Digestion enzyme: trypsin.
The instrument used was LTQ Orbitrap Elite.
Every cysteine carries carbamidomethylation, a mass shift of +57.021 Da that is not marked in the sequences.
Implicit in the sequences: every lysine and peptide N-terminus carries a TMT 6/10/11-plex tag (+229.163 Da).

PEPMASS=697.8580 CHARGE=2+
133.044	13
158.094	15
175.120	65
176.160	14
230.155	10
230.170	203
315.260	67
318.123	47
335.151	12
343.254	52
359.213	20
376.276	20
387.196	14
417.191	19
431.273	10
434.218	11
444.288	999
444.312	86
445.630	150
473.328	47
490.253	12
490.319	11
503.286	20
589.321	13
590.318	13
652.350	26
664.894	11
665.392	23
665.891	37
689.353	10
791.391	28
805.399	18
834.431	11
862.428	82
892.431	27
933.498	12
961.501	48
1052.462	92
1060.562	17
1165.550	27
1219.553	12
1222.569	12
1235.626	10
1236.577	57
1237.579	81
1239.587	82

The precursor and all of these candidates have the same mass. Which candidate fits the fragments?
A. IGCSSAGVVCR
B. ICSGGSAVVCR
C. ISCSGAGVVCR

Best fit: B
Matched b and y ions by option: 10 for A, 13 for B and 10 for C.

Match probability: 99%
Fragment matches: 175.120 -> y1 +R, 335.151 -> y2 +C, 434.218 -> y3 +V, 805.399 -> y8, 892.431 -> y9 +S, 1052.462 -> y10 +C, 343.254 -> b1 +I, 503.286 -> b2 +C, 590.318 -> b3 +S, 791.391 -> b6 +GGS, 862.428 -> b7 +A, 961.501 -> b8 +V, 1060.562 -> b9 +V, 158.094 -> y1-NH3, 318.123 -> y2-NH3, 417.191 -> y3-NH3, 315.260 -> a1, 834.431 -> a7, 933.498 -> a8, 133.044 -> immonium C(cam), 230.170 -> whole tag